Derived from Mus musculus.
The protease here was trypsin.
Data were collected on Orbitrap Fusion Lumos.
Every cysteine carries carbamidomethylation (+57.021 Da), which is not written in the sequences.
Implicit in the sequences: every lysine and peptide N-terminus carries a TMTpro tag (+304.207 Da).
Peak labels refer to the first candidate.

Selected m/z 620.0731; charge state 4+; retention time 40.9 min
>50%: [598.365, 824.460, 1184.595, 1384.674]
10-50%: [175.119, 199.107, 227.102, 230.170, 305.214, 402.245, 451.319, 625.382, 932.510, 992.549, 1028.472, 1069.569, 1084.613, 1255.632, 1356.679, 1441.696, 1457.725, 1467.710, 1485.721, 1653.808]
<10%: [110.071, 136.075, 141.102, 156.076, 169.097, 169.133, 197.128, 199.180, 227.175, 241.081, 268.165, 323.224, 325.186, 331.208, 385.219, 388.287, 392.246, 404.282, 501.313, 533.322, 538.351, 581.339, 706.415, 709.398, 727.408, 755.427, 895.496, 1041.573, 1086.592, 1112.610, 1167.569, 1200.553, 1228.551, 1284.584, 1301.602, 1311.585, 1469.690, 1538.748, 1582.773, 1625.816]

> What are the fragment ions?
{"y1 +R": 175.12, "y3 +GV": 331.21, "y4 +A": 402.25, "y5 +V": 501.31, "y6 +P": 598.37, "y7 +E": 727.41, "y8 +P": 824.46, "y9 +A": 895.50, "y10 +P": 992.55, "b1 +S": 392.25, "b4 +SAR": 706.42, "b6 +PE": 932.51, "b7 +H": 1069.57, "b8 +D": 1184.60, "b9 +A": 1255.63, "b10 +E": 1384.67, "b11 +T": 1485.72, "b12 +P": 1582.77, "b13 +A": 1653.81, "y4-NH3": 385.22, "y6-NH3": 581.34, "y7-H2O": 709.40, "b8-NH3": 1167.57, "b11-H2O": 1467.71, "a7": 1041.57, "a10": 1356.68, "a11": 1457.73, "a13": 1625.82, "int PA-CO": 141.10, "int PA": 169.10, "int PV-CO": 169.13, "int PV": 197.13, "int TP": 199.11, "int PE": 227.10, "int PVA": 268.17, "int PVAG": 325.19, "imm(H)": 110.07, "cleaved tag": 305.21}

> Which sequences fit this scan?
SSARPEHDAETPAPEPVAGVR
Reliability: confident, 99%

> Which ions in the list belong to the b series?
b1, b4, b6, b7, b8, b9, b10, b11, b12 and b13.

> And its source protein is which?
Phosphatidylinositol glycan anchor biosynthesis, class G (Pigg, D3Z3Y1), residues 34 to 54.